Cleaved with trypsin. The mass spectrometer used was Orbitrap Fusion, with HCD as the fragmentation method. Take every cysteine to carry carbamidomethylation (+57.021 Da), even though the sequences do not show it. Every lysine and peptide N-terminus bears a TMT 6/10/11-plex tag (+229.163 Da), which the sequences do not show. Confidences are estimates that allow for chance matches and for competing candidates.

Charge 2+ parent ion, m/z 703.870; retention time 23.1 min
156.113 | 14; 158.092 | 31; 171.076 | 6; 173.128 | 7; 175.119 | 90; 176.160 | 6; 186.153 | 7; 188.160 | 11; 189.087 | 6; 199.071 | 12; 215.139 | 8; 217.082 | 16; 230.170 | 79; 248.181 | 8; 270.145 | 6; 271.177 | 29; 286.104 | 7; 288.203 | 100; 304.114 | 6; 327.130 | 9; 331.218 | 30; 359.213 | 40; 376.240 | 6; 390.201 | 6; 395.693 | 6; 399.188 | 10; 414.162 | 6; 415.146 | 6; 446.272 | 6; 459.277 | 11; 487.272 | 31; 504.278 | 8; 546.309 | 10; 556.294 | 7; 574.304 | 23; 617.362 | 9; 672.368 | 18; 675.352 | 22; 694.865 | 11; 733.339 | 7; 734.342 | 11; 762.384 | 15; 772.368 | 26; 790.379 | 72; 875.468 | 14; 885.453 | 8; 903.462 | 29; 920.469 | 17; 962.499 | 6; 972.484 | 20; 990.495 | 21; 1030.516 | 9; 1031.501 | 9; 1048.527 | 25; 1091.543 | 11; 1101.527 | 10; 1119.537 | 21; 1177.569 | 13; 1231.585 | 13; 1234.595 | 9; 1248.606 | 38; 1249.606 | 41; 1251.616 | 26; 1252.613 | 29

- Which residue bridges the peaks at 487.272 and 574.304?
  Observed 87.032, residue mass 87.032, matched to serine (S).

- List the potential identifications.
  EQSESLSELR
Confidence: 99%

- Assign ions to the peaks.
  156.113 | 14 [?]; 158.092 | 31 [y1-NH3]; 171.076 | 6 [?]; 173.128 | 7 [?]; 175.119 | 90 [y1]; 176.160 | 6 [?]; 186.153 | 7 [?]; 188.160 | 11 [?]; 189.087 | 6 [int(SE-CO)]; 199.071 | 12 [int(SE-H2O)]; 215.139 | 8 [?]; 217.082 | 16 [int(SE)]; 230.170 | 79 [tag ion]; 248.181 | 8 [?]; 270.145 | 6 [?]; 271.177 | 29 [y2-NH3]; 286.104 | 7 [int(SES-H2O)]; 288.203 | 100 [y2]; 304.114 | 6 [int(SES)]; 327.130 | 9 [?]; 331.218 | 30 [a1]; 359.213 | 40 [b1]; 376.240 | 6 [?]; 390.201 | 6 [?]; 395.693 | 6 [?]; 399.188 | 10 [?]; 414.162 | 6 [?]; 415.146 | 6 [?]; 446.272 | 6 [?]; 459.277 | 11 [a2]; 487.272 | 31 [b2]; 504.278 | 8 [y4]; 546.309 | 10 [a3]; 556.294 | 7 [b3-H2O]; 574.304 | 23 [b3]; 617.362 | 9 [y5]; 672.368 | 18 [?]; 675.352 | 22 [?]; 694.865 | 11 [parent-H2O^2+]; 733.339 | 7 [?]; 734.342 | 11 [?]; 762.384 | 15 [a5]; 772.368 | 26 [b5-H2O]; 790.379 | 72 [b5]; 875.468 | 14 [a6]; 885.453 | 8 [b6-H2O]; 903.462 | 29 [b6]; 920.469 | 17 [y8]; 962.499 | 6 [a7]; 972.484 | 20 [b7-H2O]; 990.495 | 21 [b7]; 1030.516 | 9 [y9-H2O]; 1031.501 | 9 [y9-NH3]; 1048.527 | 25 [y9]; 1091.543 | 11 [a8]; 1101.527 | 10 [b8-H2O]; 1119.537 | 21 [b8]; 1177.569 | 13 [?]; 1231.585 | 13 [?]; 1234.595 | 9 [?]; 1248.606 | 38 [?]; 1249.606 | 41 [?]; 1251.616 | 26 [?]; 1252.613 | 29 [?]